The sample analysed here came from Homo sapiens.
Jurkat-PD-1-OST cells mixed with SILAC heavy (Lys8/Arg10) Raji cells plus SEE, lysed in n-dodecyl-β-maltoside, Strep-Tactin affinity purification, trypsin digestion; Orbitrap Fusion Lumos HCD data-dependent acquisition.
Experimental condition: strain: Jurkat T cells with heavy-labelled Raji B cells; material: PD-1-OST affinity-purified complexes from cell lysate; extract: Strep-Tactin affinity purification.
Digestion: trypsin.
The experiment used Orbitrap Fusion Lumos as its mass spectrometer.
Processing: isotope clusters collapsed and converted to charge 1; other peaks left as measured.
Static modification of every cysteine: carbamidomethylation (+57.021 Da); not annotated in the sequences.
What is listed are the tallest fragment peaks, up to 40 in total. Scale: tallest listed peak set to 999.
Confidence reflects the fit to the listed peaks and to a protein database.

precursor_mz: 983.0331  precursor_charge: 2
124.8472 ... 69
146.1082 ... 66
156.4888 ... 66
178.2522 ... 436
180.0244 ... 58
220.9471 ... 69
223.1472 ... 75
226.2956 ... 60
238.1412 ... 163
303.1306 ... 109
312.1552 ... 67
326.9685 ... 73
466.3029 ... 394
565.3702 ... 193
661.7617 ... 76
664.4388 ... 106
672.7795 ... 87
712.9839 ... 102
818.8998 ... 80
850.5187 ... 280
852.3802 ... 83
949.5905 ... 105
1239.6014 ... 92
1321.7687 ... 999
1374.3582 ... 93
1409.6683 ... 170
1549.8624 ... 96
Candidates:
- SSQLNNPQFVWVVPALR(+10.01) (99%)
Modifications: a heavy SILAC label on R17
Molecular formula: C84[13C]6H139N21[15N]4O24
Calculated monoisotopic mass: 1964.0507 Da
Share of listed intensity explained: 55%
Protein's organism: Homo sapiens
Observed mass: 1964.052 Da
Order taken from the database: S1-Q3, P7-F9, P14-R17
Fragment annotation: 303.1306 b3, 466.3029 y4, 565.3702 y5, 664.4388 y6, 850.5187 y7, 852.3802 b8-NH3, 949.5905 y8, 1321.7687 y11, 1549.8624 y13